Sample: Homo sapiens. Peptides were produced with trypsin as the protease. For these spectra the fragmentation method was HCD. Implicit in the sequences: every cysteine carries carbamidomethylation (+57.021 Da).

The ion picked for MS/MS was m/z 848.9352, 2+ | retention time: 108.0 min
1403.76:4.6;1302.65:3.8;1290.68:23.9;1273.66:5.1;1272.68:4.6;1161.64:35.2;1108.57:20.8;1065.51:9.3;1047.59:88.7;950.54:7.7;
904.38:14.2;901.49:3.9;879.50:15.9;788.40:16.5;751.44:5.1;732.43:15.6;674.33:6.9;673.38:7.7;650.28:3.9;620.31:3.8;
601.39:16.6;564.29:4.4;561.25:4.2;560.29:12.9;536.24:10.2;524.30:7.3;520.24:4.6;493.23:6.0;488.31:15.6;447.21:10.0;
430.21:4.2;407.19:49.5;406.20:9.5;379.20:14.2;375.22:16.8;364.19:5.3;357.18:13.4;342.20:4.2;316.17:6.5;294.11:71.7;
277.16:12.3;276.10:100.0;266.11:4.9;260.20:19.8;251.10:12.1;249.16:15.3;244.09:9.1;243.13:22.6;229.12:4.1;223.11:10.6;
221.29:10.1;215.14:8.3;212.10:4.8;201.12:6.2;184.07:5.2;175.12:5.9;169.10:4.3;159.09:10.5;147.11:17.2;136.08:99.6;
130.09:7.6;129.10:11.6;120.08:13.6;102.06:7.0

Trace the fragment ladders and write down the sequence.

Precursor neutral mass is 1695.856 Da (m/z 848.9352, charge state 2+).

y series from the C-terminal end, starting value H2O + H+ (19.018):
y1 147.11: +128.09 = K
y2 260.20: +113.09 = L/I
y3 375.22: +115.02 = D
y4 488.31: +113.09 = L/I
y5 601.39: +113.08 = L/I
y6 732.43: +131.04 = M
y7 879.50: +147.07 = F
y8 950.54: +71.04 = A
y9 1047.59: +97.05 = P
y10 1161.64: +114.05 = N
y11 1290.68: +129.04 = E
y12 1403.76: +113.08 = L/I
Remainder from the last y ion to MH+: 293.10 = a gap of unknown composition

Series: b; read from: N-terminus; start: a proton (1.007):
b(n) 294.11: +293.10 = a gap of unknown composition
b(n) 407.19: +113.08 = L/I
b(n) 536.24: +129.05 = E
b(n) 650.28: +114.04 = N

From these steps alone: [gap 293.10]LENPAFMLLDLK. Read L as L or I.

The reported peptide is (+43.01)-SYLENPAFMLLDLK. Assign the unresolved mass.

Gap 293.10 -> (+43.01)-SY (293.101)
Whole peptide: calculated 1695.854 Da, measured 1695.856.

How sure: 99%
Ions assigned:
mz,ion
102.06,E immonium
120.08,F immonium
129.10,y1-H2O
130.09,y1-NH3
136.08,Y immonium
147.11,y1
169.10,int PA
201.12,int LD-CO
212.10,int NP
215.14,int LE-CO
229.12,int LD
243.13,int LE
244.09,int EN
249.16,int YL-CO
260.20,y2
266.11,a2
276.10,b2-H2O
277.16,int YL
294.11,b2
316.17,int PAF
342.20,int LLD
357.18,int LEN
375.22,y3
379.20,a3
406.20,int YLE
407.19,b3
430.21,int NPAF
447.21,int PAFM
488.31,y4
520.24,int YLEN
524.30,y9 2+
536.24,b4
560.29,int PAFML
601.39,y5
650.28,b5
673.38,int PAFMLL
732.43,y6
879.50,y7
950.54,y8
1047.59,y9
1161.64,y10
1272.68,y11-H2O
1273.66,y11-NH3
1290.68,y11
1403.76,y12